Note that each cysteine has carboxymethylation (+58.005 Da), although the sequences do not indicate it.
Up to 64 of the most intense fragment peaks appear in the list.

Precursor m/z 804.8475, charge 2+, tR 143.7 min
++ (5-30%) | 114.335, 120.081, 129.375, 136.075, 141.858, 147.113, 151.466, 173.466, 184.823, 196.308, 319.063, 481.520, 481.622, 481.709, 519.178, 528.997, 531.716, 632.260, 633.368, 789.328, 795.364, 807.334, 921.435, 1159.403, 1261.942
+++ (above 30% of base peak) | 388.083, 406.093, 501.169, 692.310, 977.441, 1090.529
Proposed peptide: (fo)-CESLLGLDPATCSR [tentative, 40%] / something unlisted [tentative, 60%]
Neutral mass: 1607.680 Da
Matched peaks: 692.31 y6+ | 977.44 y9+ | 388.08 b3-H2O+ | 501.17 b4-H2O+ | 1090.53 y10+ | 406.09 b3+ | 519.18 b4+ | 807.33 y7+ | 319.06 b2+ | 632.26 b5+ | 789.33 y7-H2O+

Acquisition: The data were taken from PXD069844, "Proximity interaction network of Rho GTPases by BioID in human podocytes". Species sampled: Homo sapiens. BioID proximity labelling in immortalized human podocytes with BirA-tagged RhoA, Rac1 and Cdc42 baits. Baits cover wild-type, nucleotide-free and constitutively active forms to map interactors of each nucleotide state. Experimental condition: material: immortalized podocytes, streptavidin pulldown; treatment: BioID bait Cdc42; genotype: wild type. The protease here was trypsin. MS/MS acquired on Orbitrap Fusion.